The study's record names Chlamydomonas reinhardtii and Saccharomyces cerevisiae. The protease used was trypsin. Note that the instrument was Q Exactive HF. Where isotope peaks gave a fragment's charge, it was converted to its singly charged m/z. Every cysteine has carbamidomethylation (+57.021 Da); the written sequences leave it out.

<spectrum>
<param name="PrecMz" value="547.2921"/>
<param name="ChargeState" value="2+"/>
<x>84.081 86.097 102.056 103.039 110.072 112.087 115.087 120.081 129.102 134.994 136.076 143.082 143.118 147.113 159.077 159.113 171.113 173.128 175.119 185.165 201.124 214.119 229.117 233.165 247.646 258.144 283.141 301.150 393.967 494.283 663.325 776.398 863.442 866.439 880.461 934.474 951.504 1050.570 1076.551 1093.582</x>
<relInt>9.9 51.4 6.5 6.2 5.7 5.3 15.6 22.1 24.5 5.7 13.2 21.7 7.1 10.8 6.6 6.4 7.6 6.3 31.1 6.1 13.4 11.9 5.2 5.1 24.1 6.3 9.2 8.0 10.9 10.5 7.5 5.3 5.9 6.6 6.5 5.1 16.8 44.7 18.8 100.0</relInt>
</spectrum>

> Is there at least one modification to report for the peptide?
Yes, the peptide carries carbamylation on the N-terminus.

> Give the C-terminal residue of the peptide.
Arginine, written R.

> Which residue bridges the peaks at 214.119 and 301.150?
With a residue mass of 87.032, serine (S) matches the gap of 87.031.

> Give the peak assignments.
1093.582 [precursor]; 86.097 [imm. L/I]; 175.119 [y1]; 143.082 [b1]; 951.504 [y8]; 115.087 [a1]; 136.076 [imm. Y]; 214.119 [b2]; 494.283 [y3]; 283.141 [b3-H2O]; 301.150 [b3]; 663.325 [y5-NH3]; 880.461 [y7]; 863.442 [y7-NH3]; 776.398 [y6-NH3]; 112.087 [imm. R-NH3]; 934.474 [y8-NH3]

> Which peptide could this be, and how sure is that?
- (carb)-VASLADYRR [fairly confident]

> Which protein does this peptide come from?
Nucleolar protein 56 (NOP56, Q12460, Saccharomyces cerevisiae), residues 278 to 286.

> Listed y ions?
y1, y3, y7 and y8.

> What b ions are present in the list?
b1, b2 and b3.